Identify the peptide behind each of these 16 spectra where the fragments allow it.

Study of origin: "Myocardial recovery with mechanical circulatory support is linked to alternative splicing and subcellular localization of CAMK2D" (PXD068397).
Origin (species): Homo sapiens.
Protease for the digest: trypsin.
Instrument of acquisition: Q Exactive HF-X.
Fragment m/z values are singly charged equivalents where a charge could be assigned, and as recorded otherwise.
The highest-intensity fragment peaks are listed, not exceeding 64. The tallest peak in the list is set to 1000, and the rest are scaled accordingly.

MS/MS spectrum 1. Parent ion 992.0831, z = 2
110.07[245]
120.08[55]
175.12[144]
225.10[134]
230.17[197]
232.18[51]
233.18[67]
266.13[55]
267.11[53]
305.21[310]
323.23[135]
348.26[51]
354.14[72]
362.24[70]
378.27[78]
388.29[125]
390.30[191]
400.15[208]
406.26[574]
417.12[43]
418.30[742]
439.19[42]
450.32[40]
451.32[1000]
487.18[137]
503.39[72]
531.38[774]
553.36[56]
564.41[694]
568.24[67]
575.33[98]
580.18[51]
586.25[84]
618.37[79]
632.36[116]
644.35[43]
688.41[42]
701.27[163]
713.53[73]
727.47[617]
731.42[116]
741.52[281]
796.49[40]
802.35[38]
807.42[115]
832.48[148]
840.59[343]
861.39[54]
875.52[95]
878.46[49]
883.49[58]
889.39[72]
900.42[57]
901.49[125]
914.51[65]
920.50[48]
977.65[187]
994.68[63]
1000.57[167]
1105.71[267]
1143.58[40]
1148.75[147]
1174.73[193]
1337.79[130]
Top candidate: [+304.2071]-LLPLVHQC[+47.9847]YLK[+304.2071] (prob. 40%)
Labelled peaks: 110.07 is H immonium; 266.13 is internal-HQ; 305.21 is whole tag; 390.30 is a1; 417.12 is internal-HQC[+47.9847]; 418.30 is b1; 451.32 is y1; 503.39 is a2; 531.38 is b2; 553.36 is b7 2+; 564.41 is y2; 575.33 is internal-PLVHQ; 580.18 is internal-HQC[+47.9847]Y; 713.53 is a4; 727.47 is y3; 741.52 is b4; 840.59 is b5; 878.46 is y4; 977.65 is b6; 1105.71 is b7; 1143.58 is y6

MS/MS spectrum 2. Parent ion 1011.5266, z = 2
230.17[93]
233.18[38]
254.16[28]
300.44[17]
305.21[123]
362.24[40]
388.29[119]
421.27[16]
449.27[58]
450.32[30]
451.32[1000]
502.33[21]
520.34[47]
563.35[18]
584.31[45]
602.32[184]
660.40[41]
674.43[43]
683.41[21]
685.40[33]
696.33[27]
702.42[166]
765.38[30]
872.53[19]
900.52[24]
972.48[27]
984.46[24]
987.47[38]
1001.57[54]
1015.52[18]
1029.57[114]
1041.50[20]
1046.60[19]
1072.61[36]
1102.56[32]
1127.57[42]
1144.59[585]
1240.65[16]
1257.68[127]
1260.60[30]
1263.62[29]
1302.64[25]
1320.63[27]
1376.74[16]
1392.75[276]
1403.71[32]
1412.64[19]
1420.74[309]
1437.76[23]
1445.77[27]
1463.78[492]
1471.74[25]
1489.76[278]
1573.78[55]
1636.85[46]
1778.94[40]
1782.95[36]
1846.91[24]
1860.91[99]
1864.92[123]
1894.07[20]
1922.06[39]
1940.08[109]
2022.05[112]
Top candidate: [+304.2071]-GSPRPTEDLYC[+47.9847]K[+304.2071] (prob. 40%)
Labelled peaks: 254.16 is internal-PR; 305.21 is whole tag; 362.24 is b1; 421.27 is a2; 449.27 is b2; 451.32 is y1; 584.31 is y2-H2O; 602.32 is y2; 674.43 is a4; 685.40 is b4-NH3; 696.33 is internal-PRPTED; 702.42 is b4; 765.38 is y3; 872.53 is a6; 900.52 is b6; 1001.57 is a7; 1029.57 is b7; 1127.57 is b8-NH3; 1144.59 is b8; 1240.65 is b9-NH3; 1257.68 is b9; 1320.63 is y8; 1392.75 is a10; 1403.71 is b10-NH3; 1420.74 is b10; 1573.78 is y10; 2022.05 is precursor

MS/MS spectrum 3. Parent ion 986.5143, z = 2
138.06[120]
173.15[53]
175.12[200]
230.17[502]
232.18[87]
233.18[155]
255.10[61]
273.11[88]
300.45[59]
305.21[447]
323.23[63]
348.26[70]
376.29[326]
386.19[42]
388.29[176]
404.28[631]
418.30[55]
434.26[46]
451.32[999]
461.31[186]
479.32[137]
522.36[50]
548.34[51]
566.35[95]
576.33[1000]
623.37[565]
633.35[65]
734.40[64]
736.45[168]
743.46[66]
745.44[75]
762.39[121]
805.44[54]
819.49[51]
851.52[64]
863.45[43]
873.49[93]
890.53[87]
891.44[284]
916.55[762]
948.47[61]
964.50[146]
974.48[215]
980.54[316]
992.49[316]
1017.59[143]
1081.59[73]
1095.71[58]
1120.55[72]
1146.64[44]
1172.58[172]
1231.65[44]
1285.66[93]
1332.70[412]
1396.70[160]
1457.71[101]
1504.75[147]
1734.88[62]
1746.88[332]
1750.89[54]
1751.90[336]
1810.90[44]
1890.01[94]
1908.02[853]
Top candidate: (tmtpro)-VGN(deam)GEETPM(ox)IGDK(tmtpro) (prob. 80%); or (tmtpro)-VGN(deam)GEETP(ox)MIGDK(tmtpro) (prob. 15%)
Positional isomers that this scan does not fully resolve.
From protein: Peptidyl-prolyl cis-trans isomerase FKBP5 (FKBP5, Q13451)
Labelled peaks (top candidate): 305.21 is whole tag; 376.29 is a1; 404.28 is b1; 451.32 is y1; 461.31 is b2; 548.34 is a3; 566.35 is y2; 576.33 is b3; 623.37 is y3; 633.35 is b4; 734.40 is a5; 736.45 is y4; 762.39 is b5; 819.49 is y5-CH4SO; 863.45 is a6; 891.44 is b6; 916.55 is y6-CH4SO; 964.50 is a7; 974.48 is b7-H2O; 980.54 is y6; 992.49 is b7; 1017.59 is y7-CH4SO; 1081.59 is y7; 1146.64 is y8-CH4SO; 1172.58 is b9-CH4SO; 1285.66 is b10-CH4SO; 1332.70 is y10-CH4SO; 1396.70 is y10; 1457.71 is b12-CH4SO; 1504.75 is y12-CH4SO

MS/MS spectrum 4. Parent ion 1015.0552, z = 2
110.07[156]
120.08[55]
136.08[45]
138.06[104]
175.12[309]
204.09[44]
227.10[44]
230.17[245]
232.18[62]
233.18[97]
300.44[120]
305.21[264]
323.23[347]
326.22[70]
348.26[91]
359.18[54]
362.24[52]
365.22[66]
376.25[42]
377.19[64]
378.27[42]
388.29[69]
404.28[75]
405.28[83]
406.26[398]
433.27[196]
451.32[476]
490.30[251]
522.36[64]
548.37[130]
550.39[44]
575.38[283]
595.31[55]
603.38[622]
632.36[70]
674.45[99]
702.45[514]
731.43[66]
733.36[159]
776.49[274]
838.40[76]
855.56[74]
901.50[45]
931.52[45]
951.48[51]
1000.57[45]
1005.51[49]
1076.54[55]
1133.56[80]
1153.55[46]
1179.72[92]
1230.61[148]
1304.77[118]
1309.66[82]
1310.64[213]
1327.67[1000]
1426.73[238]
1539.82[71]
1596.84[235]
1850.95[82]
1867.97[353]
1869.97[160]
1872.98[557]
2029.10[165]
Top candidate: (tmtpro)-QGIVPPGLTENELW(ox)R (prob. 90%)
Molecular formula: C85[13C]7H146N22[15N]2O27 | Calculated mass: 2028.0965 Da | Cleavages seen: 10 of 14 | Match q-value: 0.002 | From protein: Sideroflexin-1 (SFXN1, Q9H9B4)
Labelled peaks: 175.12 is y1; 305.21 is whole tag; 359.18 is y2-H2O; 365.22 is internal-PPGL; 377.19 is y2; 405.28 is a1; 433.27 is b1; 490.30 is b2; 575.38 is a3; 595.31 is internal-PPGLTE; 603.38 is b3; 674.45 is a4; 702.45 is b4; 733.36 is y5; 1076.54 is y8; 1133.56 is y9; 1230.61 is y10; 1309.66 is y11-H2O; 1310.64 is y11-NH3; 1327.67 is y11; 1426.73 is y12; 1596.84 is y14; 2029.10 is precursor

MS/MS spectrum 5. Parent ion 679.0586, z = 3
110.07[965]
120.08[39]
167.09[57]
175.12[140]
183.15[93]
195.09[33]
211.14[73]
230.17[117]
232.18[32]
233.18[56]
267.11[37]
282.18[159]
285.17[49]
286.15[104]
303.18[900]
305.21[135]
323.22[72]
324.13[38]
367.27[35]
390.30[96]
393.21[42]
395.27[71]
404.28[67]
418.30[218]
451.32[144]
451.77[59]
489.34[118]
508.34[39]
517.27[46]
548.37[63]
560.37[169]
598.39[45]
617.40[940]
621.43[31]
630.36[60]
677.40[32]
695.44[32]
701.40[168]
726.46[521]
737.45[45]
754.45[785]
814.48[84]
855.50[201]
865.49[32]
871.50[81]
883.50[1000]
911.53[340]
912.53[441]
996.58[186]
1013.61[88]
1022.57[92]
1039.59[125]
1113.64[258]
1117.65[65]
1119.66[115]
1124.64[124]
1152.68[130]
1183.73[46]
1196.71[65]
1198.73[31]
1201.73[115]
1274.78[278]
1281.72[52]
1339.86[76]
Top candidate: (tmtpro)-LAAGHELQPLAIVDQR (prob. 99%)
Molecular formula: C84[13C]7H152N24[15N]2O26 | Calculated mass: 2034.1547 Da | Cleavages seen: 14 of 15 | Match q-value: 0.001 | From protein: Gap junction alpha-1 protein (GJA1, P17302)
Labelled peaks: 110.07 is H immonium; 167.09 is internal-GH-CO; 175.12 is y1; 183.15 is internal-PL-CO; 195.09 is internal-GH; 211.14 is internal-PL; 267.11 is internal-HE; 282.18 is internal-PLA; 285.17 is y2-H2O; 286.15 is y2-NH3; 303.18 is y2; 305.21 is whole tag; 324.13 is internal-GHE; 390.30 is a1; 395.27 is internal-PLAI; 418.30 is b1; 489.34 is b2; 517.27 is y4; 560.37 is b3; 617.40 is b4; 630.36 is y5; 701.40 is y6; 726.46 is a5; 754.45 is b5; 814.48 is y7; 855.50 is a6; 865.49 is b6-H2O; 883.50 is b6; 911.53 is y8; 996.58 is b7; 1022.57 is y9-NH3; 1039.59 is y9; 1124.64 is b8; 1152.68 is y10; 1281.72 is y11

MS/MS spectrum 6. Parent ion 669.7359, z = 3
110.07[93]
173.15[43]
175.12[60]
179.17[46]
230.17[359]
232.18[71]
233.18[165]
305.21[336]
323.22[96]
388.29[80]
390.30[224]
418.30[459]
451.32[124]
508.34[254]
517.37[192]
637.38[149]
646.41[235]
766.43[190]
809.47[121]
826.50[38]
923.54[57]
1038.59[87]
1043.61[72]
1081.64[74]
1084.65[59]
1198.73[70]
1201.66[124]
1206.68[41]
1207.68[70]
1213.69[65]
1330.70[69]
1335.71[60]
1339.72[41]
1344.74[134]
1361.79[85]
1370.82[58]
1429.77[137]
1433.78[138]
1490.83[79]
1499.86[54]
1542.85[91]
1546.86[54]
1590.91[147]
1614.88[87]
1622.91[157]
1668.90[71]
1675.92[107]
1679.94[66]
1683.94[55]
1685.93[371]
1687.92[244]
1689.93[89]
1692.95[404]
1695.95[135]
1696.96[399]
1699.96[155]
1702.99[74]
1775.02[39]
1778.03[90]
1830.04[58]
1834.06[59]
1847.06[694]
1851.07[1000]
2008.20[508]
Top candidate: (tmtpro)-IVEYK(tmtpro)EEGK(tmtpro) (prob. 99%)
Molecular formula: C73[13C]21H154N14[15N]6O26 | Calculated mass: 2006.1870 Da | Cleavages seen: 8 of 8 | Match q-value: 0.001 | From protein: Titin (TTN, Q8WZ42)
Labelled peaks: 305.21 is whole tag; 390.30 is a1; 418.30 is b1; 451.32 is y1; 508.34 is y2; 517.37 is b2; 637.38 is y3; 646.41 is b3; 766.43 is y4; 809.47 is b4; 1198.73 is y5; 1361.79 is y6; 1370.82 is b6; 1490.83 is y7; 1499.86 is b7

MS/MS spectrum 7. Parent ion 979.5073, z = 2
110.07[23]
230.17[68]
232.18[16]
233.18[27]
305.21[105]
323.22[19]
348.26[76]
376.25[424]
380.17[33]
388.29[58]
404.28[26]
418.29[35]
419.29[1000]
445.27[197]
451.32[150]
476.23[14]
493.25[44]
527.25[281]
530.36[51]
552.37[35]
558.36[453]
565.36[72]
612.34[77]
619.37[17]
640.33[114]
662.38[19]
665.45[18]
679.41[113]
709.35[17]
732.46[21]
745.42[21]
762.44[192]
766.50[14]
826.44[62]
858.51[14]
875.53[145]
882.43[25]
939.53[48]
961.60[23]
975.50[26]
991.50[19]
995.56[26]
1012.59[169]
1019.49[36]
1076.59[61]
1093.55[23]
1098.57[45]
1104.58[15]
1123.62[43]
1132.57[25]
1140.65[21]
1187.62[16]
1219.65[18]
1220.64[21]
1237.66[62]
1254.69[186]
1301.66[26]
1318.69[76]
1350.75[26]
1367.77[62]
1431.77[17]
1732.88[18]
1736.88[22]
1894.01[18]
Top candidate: [+304.2071]-AC[+47.9847]INQHLM[+15.9949]NNK[+304.2071] (prob. 40%)
Labelled peaks: 110.07 is H immonium; 305.21 is whole tag; 348.26 is a1; 376.25 is b1; 380.17 is internal-NQH; 451.32 is y1; 493.25 is internal-INQH; 527.25 is b2; 565.36 is y2; 612.34 is a3; 640.33 is b3; 662.38 is y3-NH3; 679.41 is y3; 762.44 is y4-CH4SO; 826.44 is y4; 875.53 is y5-CH4SO; 882.43 is b5; 939.53 is y5; 991.50 is a6; 1012.59 is y6-CH4SO; 1019.49 is b6; 1076.59 is y6; 1104.58 is a7; 1132.57 is b7; 1140.65 is y7-CH4SO; 1187.62 is y7-NH3; 1254.69 is y8-CH4SO; 1301.66 is y8-NH3; 1318.69 is y8; 1367.77 is y9-CH4SO; 1431.77 is y9

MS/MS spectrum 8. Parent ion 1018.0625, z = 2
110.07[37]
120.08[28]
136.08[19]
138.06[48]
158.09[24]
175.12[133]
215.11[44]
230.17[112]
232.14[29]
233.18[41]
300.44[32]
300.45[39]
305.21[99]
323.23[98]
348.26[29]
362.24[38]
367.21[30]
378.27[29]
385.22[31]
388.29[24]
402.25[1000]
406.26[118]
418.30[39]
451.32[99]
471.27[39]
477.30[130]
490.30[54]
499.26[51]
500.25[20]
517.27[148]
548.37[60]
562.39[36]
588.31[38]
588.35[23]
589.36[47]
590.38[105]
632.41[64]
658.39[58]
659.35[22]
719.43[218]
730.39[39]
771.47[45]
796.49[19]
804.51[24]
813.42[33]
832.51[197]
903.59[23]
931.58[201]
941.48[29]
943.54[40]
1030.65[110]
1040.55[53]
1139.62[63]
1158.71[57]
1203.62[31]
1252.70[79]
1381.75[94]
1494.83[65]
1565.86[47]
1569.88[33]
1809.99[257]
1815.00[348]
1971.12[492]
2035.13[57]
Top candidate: (tmtpro)-TAIEIVVQM(ox)AAAN(deam)GIGR (prob. 99%)
Molecular formula: C81[13C]7H152N22[15N]2O28S | Calculated mass: 2034.1104 Da | Cleavages seen: 15 of 16 | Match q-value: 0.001 | From protein: Phosphoglucomutase-like protein 5 (PGM5, Q15124)
Labelled peaks: 158.09 is y1-NH3; 175.12 is y1; 215.11 is y2-NH3; 232.14 is y2; 305.21 is whole tag; 378.27 is a1; 385.22 is y4-NH3; 402.25 is y4; 406.26 is b1; 477.30 is b2; 500.25 is y5-NH3; 517.27 is y5; 562.39 is a3; 588.31 is y6; 590.38 is b3; 659.35 is y7; 719.43 is b4; 730.39 is y8; 804.51 is a5; 813.42 is y9-CH4SO; 832.51 is b5; 903.59 is a6; 931.58 is b6; 941.48 is y10-CH4SO; 1030.65 is b7; 1040.55 is y11-CH4SO; 1139.62 is y12-CH4SO; 1158.71 is b8; 1203.62 is y12; 1252.70 is y13-CH4SO; 1381.75 is y14-CH4SO; 1494.83 is y15-CH4SO; 1565.86 is y16-CH4SO; 1569.88 is b13-CH4SO; 2035.13 is precursor

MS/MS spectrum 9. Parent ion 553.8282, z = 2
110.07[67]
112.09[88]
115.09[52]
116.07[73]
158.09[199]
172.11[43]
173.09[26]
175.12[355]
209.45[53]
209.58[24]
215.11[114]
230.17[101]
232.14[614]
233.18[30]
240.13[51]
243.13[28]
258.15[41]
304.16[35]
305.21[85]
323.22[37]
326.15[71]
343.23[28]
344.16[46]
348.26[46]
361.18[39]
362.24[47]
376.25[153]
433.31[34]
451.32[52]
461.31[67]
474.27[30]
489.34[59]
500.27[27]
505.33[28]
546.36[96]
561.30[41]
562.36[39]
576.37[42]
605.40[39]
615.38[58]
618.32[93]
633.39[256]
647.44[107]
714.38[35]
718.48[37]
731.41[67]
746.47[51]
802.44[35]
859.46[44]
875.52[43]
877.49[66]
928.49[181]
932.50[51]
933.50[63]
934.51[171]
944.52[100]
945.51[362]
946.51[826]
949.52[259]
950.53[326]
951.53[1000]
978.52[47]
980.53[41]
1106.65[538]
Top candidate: (tmtpro)-ALGSIEGR (prob. 99%)
Molecular formula: C41[13C]7H84N12[15N]2O15 | Calculated mass: 1105.6416 Da | Cleavages seen: 7 of 7 | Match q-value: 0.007 | From protein: mRNA export factor RAE1 (RAE1, P78406)
Labelled peaks: 112.09 is R-NH3 immonium; 158.09 is y1-NH3; 175.12 is y1; 215.11 is y2-NH3; 232.14 is y2; 240.13 is internal-LGS-H2O; 258.15 is internal-LGS; 305.21 is whole tag; 344.16 is y3-NH3; 348.26 is a1; 361.18 is y3; 376.25 is b1; 474.27 is y4; 489.34 is b2; 546.36 is b3; 561.30 is y5; 605.40 is a4; 615.38 is b4-H2O; 618.32 is y6; 633.39 is b4; 714.38 is y7-NH3; 718.48 is a5; 731.41 is y7; 746.47 is b5; 875.52 is b6; 1106.65 is precursor

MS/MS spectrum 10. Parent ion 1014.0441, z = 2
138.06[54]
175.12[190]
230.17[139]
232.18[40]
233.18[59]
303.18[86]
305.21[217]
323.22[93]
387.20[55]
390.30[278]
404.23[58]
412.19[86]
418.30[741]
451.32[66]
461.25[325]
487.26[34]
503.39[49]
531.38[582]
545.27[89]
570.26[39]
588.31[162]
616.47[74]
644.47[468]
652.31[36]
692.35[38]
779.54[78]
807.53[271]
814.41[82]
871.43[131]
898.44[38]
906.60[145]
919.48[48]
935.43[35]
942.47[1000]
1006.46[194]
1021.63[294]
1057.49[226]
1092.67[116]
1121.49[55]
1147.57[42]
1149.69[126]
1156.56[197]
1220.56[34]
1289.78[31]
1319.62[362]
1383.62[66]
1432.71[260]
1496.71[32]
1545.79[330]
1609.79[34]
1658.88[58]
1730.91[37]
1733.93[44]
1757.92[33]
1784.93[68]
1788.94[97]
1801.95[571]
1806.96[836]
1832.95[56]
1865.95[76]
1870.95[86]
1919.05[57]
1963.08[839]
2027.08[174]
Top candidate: (tmtpro)-LLLYVDAGPETM(ox)TQR (prob. 98%)
Molecular formula: C83[13C]7H148N20[15N]2O28S | Calculated mass: 2026.0730 Da | Cleavages seen: 12 of 14 | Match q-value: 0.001 | From protein: Adenylate kinase isoenzyme 1 (AK1, P00568)
Labelled peaks: 175.12 is y1; 303.18 is y2; 305.21 is whole tag; 387.20 is y3-NH3; 390.30 is a1; 404.23 is y3; 418.30 is b1; 487.26 is y4-CH4SO; 503.39 is a2; 531.38 is b2; 588.31 is y5-CH4SO; 616.47 is a3; 644.47 is b3; 652.31 is y5; 779.54 is a4; 807.53 is b4; 814.41 is y7-CH4SO; 871.43 is y8-CH4SO; 906.60 is b5; 935.43 is y8; 942.47 is y9-CH4SO; 1006.46 is y9; 1021.63 is b6; 1057.49 is y10-CH4SO; 1092.67 is b7; 1121.49 is y10; 1149.69 is b8; 1156.56 is y11-CH4SO; 1220.56 is y11; 1319.62 is y12-CH4SO; 1383.62 is y12; 1432.71 is y13-CH4SO; 1496.71 is y13; 1545.79 is y14-CH4SO; 1609.79 is y14; 2027.08 is precursor

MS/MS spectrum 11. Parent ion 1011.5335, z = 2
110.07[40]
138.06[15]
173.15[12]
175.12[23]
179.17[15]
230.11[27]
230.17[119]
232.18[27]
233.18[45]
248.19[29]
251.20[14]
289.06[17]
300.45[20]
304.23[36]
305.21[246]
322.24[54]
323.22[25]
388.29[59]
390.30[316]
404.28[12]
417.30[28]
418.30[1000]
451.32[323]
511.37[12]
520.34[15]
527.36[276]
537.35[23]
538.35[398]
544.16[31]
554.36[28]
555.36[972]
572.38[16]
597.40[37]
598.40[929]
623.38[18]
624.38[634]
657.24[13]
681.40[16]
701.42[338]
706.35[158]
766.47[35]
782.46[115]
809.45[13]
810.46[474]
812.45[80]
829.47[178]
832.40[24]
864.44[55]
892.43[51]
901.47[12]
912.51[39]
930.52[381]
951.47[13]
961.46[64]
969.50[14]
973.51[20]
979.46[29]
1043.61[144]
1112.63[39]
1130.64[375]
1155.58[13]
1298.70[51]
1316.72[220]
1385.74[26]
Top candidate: [+304.2071]-LHC[+47.9847]WSLTQYSK[+304.2071] (prob. 40%)
Labelled peaks: 110.07 is H immonium; 230.11 is internal-TQ; 289.06 is internal-HC[+47.9847]; 305.21 is whole tag; 390.30 is a1; 418.30 is b1; 451.32 is y1; 520.34 is y2-H2O; 527.36 is a2; 537.35 is b2-H2O; 538.35 is y2; 555.36 is b2; 701.42 is y3; 706.35 is b3; 812.45 is y4-NH3; 829.47 is y4; 864.44 is a4; 892.43 is b4; 912.51 is y5-H2O; 930.52 is y5; 951.47 is a5; 961.46 is b5-H2O; 979.46 is b5; 1043.61 is y6; 1112.63 is y7-H2O; 1130.64 is y7; 1298.70 is y8-H2O; 1316.72 is y8

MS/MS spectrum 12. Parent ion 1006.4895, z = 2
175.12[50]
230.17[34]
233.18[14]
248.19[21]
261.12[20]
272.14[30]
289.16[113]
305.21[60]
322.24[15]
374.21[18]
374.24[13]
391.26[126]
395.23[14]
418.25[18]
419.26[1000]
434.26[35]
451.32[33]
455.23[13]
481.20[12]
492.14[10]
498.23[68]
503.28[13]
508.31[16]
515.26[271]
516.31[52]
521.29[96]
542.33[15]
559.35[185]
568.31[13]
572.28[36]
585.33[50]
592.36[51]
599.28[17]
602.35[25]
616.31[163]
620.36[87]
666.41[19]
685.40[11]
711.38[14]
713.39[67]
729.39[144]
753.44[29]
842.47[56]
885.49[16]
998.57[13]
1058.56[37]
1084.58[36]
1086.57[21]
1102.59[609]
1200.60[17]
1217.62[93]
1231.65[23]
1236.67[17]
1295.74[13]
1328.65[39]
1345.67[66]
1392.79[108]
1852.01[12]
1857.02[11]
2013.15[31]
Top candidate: [+304.2071]-NPC[+47.9847]QDPYILTPENR (prob. 40%)
Labelled peaks: 175.12 is y1; 261.12 is internal-PY; 272.14 is y2-NH3; 289.16 is y2; 305.21 is whole tag; 374.21 is internal-PYI; 391.26 is a1; 419.26 is b1; 492.14 is internal-PC[+47.9847]QD; 498.23 is y4-NH3; 515.26 is y4; 516.31 is b2; 599.28 is y5-NH3; 616.31 is y5; 685.40 is internal-PYILTP; 711.38 is y6-H2O; 729.39 is y6; 842.47 is y7; 1084.58 is y9-H2O; 1102.59 is y9; 1200.60 is y10-NH3; 1217.62 is y10; 1328.65 is y11-NH3; 1345.67 is y11

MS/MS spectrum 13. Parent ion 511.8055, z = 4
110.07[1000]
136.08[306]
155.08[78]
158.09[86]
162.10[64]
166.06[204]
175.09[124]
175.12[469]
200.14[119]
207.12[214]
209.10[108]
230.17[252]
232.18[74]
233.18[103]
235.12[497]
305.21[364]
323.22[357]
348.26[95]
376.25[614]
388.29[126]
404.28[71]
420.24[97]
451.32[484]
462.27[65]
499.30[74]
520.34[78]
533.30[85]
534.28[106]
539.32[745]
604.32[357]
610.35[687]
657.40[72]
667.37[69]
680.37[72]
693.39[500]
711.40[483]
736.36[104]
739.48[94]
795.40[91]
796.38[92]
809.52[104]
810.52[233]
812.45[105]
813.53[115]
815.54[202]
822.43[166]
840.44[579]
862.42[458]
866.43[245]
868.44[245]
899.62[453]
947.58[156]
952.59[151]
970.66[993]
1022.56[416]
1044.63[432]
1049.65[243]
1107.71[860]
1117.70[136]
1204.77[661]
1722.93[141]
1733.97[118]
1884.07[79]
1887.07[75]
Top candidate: (tmtpro)-AYATEP(ox)HAK(tmtpro)K(tmtpro) (prob. 35%); or (tmtpro)-AYATEPH(ox)AK(tmtpro)K(tmtpro) (prob. 20%)
Positional isomers that this scan does not fully resolve.
Labelled peaks (top candidate): 110.07 is H immonium; 136.08 is Y immonium; 305.21 is whole tag; 348.26 is a1; 376.25 is b1; 451.32 is y1; 539.32 is b2; 610.35 is b3; 693.39 is b4-H2O; 711.40 is b4; 812.45 is a5; 822.43 is b5-H2O; 840.44 is b5; 1204.77 is y5

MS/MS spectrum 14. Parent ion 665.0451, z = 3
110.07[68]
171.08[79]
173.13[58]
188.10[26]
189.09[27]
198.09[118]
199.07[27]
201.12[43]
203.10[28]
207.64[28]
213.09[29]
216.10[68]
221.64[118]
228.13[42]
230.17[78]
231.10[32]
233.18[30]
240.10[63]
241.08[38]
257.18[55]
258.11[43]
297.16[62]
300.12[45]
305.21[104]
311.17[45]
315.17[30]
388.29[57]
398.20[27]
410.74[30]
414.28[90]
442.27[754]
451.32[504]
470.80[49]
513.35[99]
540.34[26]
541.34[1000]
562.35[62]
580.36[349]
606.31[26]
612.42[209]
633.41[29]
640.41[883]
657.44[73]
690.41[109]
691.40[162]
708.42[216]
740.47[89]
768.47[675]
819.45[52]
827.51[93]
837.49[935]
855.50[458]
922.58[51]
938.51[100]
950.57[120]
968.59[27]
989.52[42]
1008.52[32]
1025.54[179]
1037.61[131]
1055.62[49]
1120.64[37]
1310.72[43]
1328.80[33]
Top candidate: (tmtpro)-HVVQSISTQ(deam)QEK(tmtpro) (prob. 95%)
Molecular formula: C74[13C]14H147N19[15N]4O28 | Calculated mass: 1992.1137 Da | Cleavages seen: 10 of 11 | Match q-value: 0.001 | From protein: ATP synthase peripheral stalk subunit b, mitochondrial (ATP5PB, P24539)
Labelled peaks: 110.07 is H immonium; 171.08 is internal-ST-H2O; 173.13 is internal-SI-CO; 188.10 is internal-QS-CO; 189.09 is internal-ST; 198.09 is internal-QS-H2O; 201.12 is internal-SI; 203.10 is internal-TQ(deam)-CO; 213.09 is internal-TQ(deam)-H2O; 216.10 is internal-QS; 221.64 is b1 2+; 228.13 is internal-VQ; 231.10 is internal-TQ(deam); 258.11 is internal-Q(deam)Q; 297.16 is internal-VQS-H2O; 305.21 is whole tag; 315.17 is internal-VQS; 414.28 is a1; 442.27 is b1; 451.32 is y1; 513.35 is a2; 541.34 is b2; 562.35 is y2-H2O; 580.36 is y2; 612.42 is a3; 640.41 is b3; 690.41 is y3-H2O; 691.40 is y3-NH3; 708.42 is y3; 740.47 is a4; 768.47 is b4; 819.45 is y4-H2O; 827.51 is a5; 837.49 is b5-H2O; 855.50 is b5; 938.51 is y5; 950.57 is b6-H2O; 968.59 is b6; 1008.52 is y6-NH3; 1025.54 is y6; 1037.61 is b7-H2O; 1055.62 is b7

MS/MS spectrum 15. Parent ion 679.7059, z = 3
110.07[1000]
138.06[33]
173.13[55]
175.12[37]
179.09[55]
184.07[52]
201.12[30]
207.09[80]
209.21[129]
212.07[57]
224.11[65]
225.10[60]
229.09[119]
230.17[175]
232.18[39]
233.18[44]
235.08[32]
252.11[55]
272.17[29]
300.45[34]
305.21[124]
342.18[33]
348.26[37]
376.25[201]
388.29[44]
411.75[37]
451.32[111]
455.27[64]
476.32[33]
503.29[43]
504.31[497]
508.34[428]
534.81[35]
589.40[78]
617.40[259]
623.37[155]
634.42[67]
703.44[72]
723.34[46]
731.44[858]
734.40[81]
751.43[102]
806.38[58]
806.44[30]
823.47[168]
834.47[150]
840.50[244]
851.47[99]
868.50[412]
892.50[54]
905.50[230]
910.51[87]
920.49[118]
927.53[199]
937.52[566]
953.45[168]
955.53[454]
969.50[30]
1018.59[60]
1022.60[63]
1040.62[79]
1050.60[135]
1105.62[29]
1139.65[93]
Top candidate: (tmtpro)-AQINHSIAM(ox)QN(deam)GK(tmtpro) (prob. 99%)
Molecular formula: C74[13C]14H147N21[15N]4O27S | Calculated mass: 2036.0970 Da | Cleavages seen: 12 of 12 | From protein: Myozenin-2 (MYOZ2, Q9NPC6)
Labelled peaks: 110.07 is H immonium; 173.13 is internal-SI-CO; 201.12 is internal-SI; 207.09 is internal-HS-H2O; 224.11 is internal-NH-CO; 225.10 is internal-HS; 252.11 is internal-NH; 305.21 is whole tag; 348.26 is a1; 376.25 is b1; 451.32 is y1; 476.32 is a2; 504.31 is b2; 508.34 is y2; 534.81 is b7 2+; 589.40 is a3; 617.40 is b3; 623.37 is y3; 703.44 is a4; 731.44 is b4; 734.40 is y4-NH3; 751.43 is y4; 834.47 is y5-CH4SO; 840.50 is a5; 851.47 is b5-NH3; 868.50 is b5; 905.50 is y6-CH4SO; 927.53 is a6; 937.52 is b6-H2O; 955.53 is b6; 969.50 is y6; 1018.59 is y7-CH4SO; 1050.60 is b7-H2O; 1105.62 is y8-CH4SO; 1139.65 is b8

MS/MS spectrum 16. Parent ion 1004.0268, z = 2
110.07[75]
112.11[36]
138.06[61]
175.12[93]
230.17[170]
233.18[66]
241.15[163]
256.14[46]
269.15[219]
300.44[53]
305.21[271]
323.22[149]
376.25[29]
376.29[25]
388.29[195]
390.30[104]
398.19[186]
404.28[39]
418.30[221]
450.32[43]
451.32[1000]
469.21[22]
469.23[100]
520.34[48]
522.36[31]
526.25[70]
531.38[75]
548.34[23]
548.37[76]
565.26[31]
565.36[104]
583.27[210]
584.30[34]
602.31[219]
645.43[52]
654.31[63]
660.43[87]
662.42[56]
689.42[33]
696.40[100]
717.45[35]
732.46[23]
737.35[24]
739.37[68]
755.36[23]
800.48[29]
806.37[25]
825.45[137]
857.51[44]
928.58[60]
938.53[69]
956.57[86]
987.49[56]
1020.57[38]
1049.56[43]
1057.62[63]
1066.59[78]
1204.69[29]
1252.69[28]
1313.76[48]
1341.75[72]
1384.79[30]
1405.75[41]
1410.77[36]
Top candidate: [+304.2071]-ILEGM[+15.9949]GVTFHC[+47.9847]K[+304.2071] (prob. 40%)
Labelled peaks: 110.07 is H immonium; 305.21 is whole tag; 390.30 is a1; 418.30 is b1; 451.32 is y1; 531.38 is b2; 584.30 is y2-H2O; 602.31 is y2; 660.43 is b3; 717.45 is b4; 739.37 is y3; 800.48 is b5-CH4SO; 857.51 is b6-CH4SO; 956.57 is b7-CH4SO; 987.49 is y5; 1020.57 is b7; 1057.62 is b8-CH4SO; 1204.69 is b9-CH4SO; 1341.75 is b10-CH4SO; 1405.75 is b10